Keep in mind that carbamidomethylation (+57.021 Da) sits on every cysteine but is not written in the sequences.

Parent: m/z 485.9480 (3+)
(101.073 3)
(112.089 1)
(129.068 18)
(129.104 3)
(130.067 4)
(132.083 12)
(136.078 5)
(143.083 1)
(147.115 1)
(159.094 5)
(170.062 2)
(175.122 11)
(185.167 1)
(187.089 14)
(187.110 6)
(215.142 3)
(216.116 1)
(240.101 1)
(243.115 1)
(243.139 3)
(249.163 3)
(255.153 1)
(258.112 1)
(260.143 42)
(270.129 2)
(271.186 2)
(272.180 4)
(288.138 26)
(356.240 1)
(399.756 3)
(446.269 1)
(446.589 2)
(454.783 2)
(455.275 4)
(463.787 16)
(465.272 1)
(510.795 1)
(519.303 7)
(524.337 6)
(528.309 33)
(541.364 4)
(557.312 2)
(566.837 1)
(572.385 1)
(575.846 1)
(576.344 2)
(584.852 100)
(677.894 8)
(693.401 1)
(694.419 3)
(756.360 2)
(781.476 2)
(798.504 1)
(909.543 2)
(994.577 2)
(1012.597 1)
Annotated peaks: {"y1 +R": 175.122, "y4 +PIR": 541.364, "y4^2": 271.186, "y6^2 +GL": 356.240, "y7 +S": 798.504, "y7^2": 399.756, "y8^2 +Q": 463.787, "y9^2 +E": 528.309, "y10^2 +I": 584.852, "y11^2 +W": 677.894, "b2 +TW": 288.138, "y4-17": 524.337, "y7-17": 781.476, "y8-17": 909.543, "y8-18^2": 454.783, "y8-17^2": 455.275, "y9-18^2": 519.303, "y10-18^2": 575.846, "y10-17^2": 576.344, "b2-18": 270.129, "a2": 260.143, "IE-28 internal": 215.142, "EQ-18 internal": 240.101, "IE internal": 243.139, "EQ internal": 258.112, "immonium Q": 101.073, "immonium R-17": 112.089, "immonium W": 159.094}
Proposed sequence: TWIEQSGLPIRR
Match confidence: 99%
PTMs: none
Chemical formula: C65H106N20O18
Monoisotopic mass: 1454.7994 Da
Precursor error: +15.6 ppm
Bonds covered: 8 of 11
Precursor neutral mass: 1454.822 Da

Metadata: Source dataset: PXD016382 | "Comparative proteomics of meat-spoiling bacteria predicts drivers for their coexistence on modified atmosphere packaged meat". Conditions of this sample: material: bacterial cells; medium: meat simulation medium; time: exponential growth phase. Digestion enzyme: trypsin. Acquisition: HCD on Q Exactive HF-X.